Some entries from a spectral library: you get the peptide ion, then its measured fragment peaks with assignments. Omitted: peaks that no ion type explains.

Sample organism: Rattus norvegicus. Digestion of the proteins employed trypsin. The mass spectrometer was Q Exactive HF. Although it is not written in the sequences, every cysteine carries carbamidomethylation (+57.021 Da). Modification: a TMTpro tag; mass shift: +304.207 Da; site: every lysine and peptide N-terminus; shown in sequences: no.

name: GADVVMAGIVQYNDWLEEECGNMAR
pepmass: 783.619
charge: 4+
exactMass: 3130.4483
moz: [746.4365,647.3683,1005.5355,1095.4191,877.4767,548.2997,966.3763,708.2911,1208.5029,837.3333,948.5135,159.0916,548.2607,1118.6199,1394.5826,1217.6884,1077.4050,1623.6527,228.1341,260.1061,175.1188,1786.7157,1509.6096,246.1560,136.0757,393.1404,377.1964,203.0847,521.1990,718.4418,948.3689,491.2393,1190.4854,416.1562,341.2182,242.1498]
i: [1000,651,481,450,288,286,280,255,248,221,218,189,149,134,112,88,88,84,73,73,71,71,61,52,49,46,39,35,34,32,31,30,29,29,27,26]
annotation: ["b5","b4","b8","y9","b6","b3","y8","y6","y10","y7","b7","imm. W","y5","b9","y11","b10","y9-18","y13","internal VQ","internal MAG","y1","y14","y12","y2","imm. Y","internal YND","y3","internal MA","internal QYND","a5","y8-18","y4","y10-18","internal NDW","internal IVQ","internal AGI"]
Conf.: very high